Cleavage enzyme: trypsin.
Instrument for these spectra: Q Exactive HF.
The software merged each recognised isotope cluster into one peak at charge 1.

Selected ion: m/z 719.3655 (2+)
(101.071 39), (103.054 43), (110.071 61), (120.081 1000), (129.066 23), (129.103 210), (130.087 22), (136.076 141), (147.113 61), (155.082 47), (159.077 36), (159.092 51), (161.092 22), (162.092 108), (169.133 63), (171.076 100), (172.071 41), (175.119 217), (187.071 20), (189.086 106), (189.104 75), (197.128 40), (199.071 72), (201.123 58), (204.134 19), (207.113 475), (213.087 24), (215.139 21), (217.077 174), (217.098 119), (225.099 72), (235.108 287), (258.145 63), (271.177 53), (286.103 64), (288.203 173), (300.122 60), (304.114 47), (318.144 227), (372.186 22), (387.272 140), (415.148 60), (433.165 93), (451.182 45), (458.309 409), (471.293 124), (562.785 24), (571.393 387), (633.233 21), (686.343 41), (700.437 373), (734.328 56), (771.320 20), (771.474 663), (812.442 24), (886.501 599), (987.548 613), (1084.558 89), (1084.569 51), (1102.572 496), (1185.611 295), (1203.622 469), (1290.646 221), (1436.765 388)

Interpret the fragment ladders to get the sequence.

Precursor neutral mass is 1436.716 Da (m/z 719.3655, charge state 2+).

Beginning at water plus a proton (19.018), read the y ions from the C-terminus:
y1 175.119: +156.101 = R
y2 288.203: +113.084 = L/I
y3 387.272: +99.069 = V
y4 458.309: +71.037 = A
y5 571.393: +113.084 = L/I
y6 700.437: +129.044 = E
y7 771.474: +71.037 = A
y8 886.501: +115.027 = D
y9 987.548: +101.047 = T
y10 1102.572: +115.024 = D
y11 1203.622: +101.050 = T
y12 1290.646: +87.024 = S
Remaining mass between the last y ion and MH+: 147.08 = F

b ladder, starting at 1.007 for a proton, read from the N-terminus:
b2 235.108: +234.101 = a gap that may be A + Y, or F + S, or H + P (this step gives no order)
b4 451.182: +216.074 = a gap that may be D + T, or E + S (this step gives no order)

The matched peptide is FSTDTDAEIAVIR, calculated mass 1436.715 Da. Caveat: nothing in these steps tells L from I.

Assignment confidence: secure, 99%
Labelled peaks: y_1 (175.119) | y_2 (288.203) | y_3 (387.272) | y_4 (458.309) | y_5 (571.393) | y_6 (700.437) | y_7 (771.474) | y_8 (886.501) | y_9 (987.548) | y_10 (1102.572) | y_11 (1203.622) | y_12 (1290.646) | b_2 (235.108) | b_4 (451.182) | y_2-NH3 (271.177) | y_10-H2O (1084.558) | y_11-H2O (1185.611) | b_2-H2O (217.098) | b_3-H2O (318.144) | a_2 (207.113) | internal DA-CO (159.077) | internal ST-CO (161.092) | internal ST-H2O (171.076) | internal DA (187.071) | internal ST (189.086) | internal STD-H2O (286.103) | internal STD (304.114) | imm. F (120.081)